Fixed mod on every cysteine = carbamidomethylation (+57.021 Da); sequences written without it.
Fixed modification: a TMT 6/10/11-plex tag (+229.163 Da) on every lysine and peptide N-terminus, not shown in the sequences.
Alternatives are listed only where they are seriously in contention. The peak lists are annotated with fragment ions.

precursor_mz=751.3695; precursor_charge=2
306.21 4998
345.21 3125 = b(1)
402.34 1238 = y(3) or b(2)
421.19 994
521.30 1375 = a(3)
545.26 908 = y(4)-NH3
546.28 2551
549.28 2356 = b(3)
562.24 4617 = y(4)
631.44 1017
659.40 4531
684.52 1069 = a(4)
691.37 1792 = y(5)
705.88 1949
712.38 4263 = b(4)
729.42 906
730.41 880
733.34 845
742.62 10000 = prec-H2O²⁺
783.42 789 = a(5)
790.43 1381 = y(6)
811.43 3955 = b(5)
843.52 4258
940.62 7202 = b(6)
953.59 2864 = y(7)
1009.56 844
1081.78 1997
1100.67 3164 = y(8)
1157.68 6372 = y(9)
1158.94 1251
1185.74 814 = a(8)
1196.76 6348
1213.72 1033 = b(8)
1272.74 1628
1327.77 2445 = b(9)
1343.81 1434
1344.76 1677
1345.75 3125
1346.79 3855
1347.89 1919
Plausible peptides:
#1 DGFYVECLNR [99%]
Formula: C63[13C]4H101N16[15N]O20S
Bonds covered: 8 of 9
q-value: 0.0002
Source protein: Serine/threonine-protein phosphatase (PAPYR_7373, A0ABQ8UFR1)
Organism: Paratrimastix pyriformis
Neutral mass: 1500.724 Da

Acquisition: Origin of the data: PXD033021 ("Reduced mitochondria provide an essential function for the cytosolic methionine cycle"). Organism(s): Paratrimastix pyriformis. The sample: material: cells; tmt channels: differential centrifugation subcellular fractions (LOPIT). Proteins were subjected to digestion with trypsin. Tandem mass spectra were obtained on Orbitrap Fusion by means of CID fragmentation. MS2 resolution: low (0.5 m/z tolerance).